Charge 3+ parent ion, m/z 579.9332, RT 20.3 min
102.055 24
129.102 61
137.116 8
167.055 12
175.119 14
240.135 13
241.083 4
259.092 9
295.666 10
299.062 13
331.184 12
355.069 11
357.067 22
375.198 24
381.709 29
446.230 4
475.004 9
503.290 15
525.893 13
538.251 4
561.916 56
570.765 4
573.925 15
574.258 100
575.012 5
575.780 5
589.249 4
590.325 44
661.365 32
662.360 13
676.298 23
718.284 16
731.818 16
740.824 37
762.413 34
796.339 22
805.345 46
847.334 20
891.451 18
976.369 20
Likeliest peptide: KEESDEEETASKAER
Probability: 99%
PTMs: none | Formula: C68H112N20O33 | Monoisotopic mass: 1736.7701 Da | Precursor error: +4.4 ppm | Matched intensity: 72% | Backbone bonds with an ion: 12 of 14 | Species: Homo sapiens | Observed mass: 1736.778 Da | Residues whose order the peaks leave open: S4-D5, A13-E14
Assignments: y_1 175.12, y_3 375.20, y_4 503.29, y_5 590.33, y_5^2+ 295.67, y_6 661.37, y_6^2+ 331.18, y_7 762.41, y_7^2+ 381.71, y_8 891.45, y_8^2+ 446.23, y_12^2+ 676.30, y_13^2+ 740.82, y_14^2+ 805.35, b_5 589.25, b_6 718.28, b_7 847.33, b_8 976.37, y_13-18^2+ 731.82, y_14-18^2+ 796.34, b_2-18 240.14, p-18^3+ 573.93, p-17^3+ 574.26, int EE-18 241.08, int EE 259.09, immonium E 102.06

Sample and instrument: Material from Homo sapiens was analysed. Conditions of this sample: material: prostate tissue, FFPE radical prostatectomy; extract: whole cell protein extract, FASP digest; method: super-SILAC spike-in, SAX fractionation, Q Exactive. Peptides were produced with trypsin as the protease. Fragmentation mode: HCD.